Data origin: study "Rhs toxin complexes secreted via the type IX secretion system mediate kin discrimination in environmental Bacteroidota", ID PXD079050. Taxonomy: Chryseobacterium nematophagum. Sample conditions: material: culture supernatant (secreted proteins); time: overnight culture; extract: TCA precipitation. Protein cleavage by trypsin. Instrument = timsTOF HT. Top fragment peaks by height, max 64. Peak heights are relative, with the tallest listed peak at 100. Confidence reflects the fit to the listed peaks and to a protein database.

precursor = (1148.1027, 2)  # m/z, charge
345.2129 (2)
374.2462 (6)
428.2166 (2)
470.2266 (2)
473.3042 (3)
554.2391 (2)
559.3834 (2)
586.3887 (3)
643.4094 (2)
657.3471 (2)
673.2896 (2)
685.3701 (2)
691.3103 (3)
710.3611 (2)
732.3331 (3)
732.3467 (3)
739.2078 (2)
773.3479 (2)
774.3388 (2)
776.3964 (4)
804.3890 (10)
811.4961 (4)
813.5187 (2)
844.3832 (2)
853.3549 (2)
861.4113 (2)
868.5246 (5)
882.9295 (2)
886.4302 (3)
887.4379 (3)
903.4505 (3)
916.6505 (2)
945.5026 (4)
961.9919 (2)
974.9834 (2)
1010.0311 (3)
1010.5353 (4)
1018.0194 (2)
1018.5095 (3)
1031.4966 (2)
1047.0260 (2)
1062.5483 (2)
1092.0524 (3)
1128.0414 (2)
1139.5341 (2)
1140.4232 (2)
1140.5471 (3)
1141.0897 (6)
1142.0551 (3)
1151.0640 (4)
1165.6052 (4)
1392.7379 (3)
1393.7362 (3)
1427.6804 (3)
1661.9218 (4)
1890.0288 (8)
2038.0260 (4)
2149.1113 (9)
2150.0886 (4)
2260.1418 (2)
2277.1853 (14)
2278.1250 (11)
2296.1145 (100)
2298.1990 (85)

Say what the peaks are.
374.2462 [y3 +NIK]; 473.3042 [y4 +V]; 586.3887 [y5 +L]; 643.4094 [y6 +G]; 811.4961 [y8 +PA]; 868.5246 [y9 +G]; 1165.6052 [y11 +C[Carbamidomethyl]H]; 1392.7379 [y14 +AGV]; 1661.9218 [y17 +GIV]; 1890.0288 [y19 +NN]; 945.5026 [y19^2]; 1010.0311 [y20^2 +E]; 691.3103 [b6]; 804.3890 [b7 +I]; 903.4505 [b8 +V]; 1031.4966 [b10 +AG]; 1427.6804 [b13 +VC[Carbamidomethyl]H]; 1018.5095 [b20^2]; 2149.1113 [b21 +I]; 673.2896 [b6-18]; 886.4302 [b8-17]; 776.3964 [a7]; 1010.5353 [y20^2 isotope]; 1393.7362 [y14 isotope]

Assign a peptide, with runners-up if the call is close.
IYENNGIVAGVC[Carbamidomethyl]HGPAGLVNIK - very high

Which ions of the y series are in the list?
y3, y4, y5, y6, y8, y9, y11, y14, y17, y19 and y20.

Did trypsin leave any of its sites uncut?
No missed sites.

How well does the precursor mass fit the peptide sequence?
Compared with the calculated m/z (1148.0993), the error amounts to +2.9 ppm.

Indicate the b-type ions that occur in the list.
b6, b7, b8, b10, b13, b20 and b21.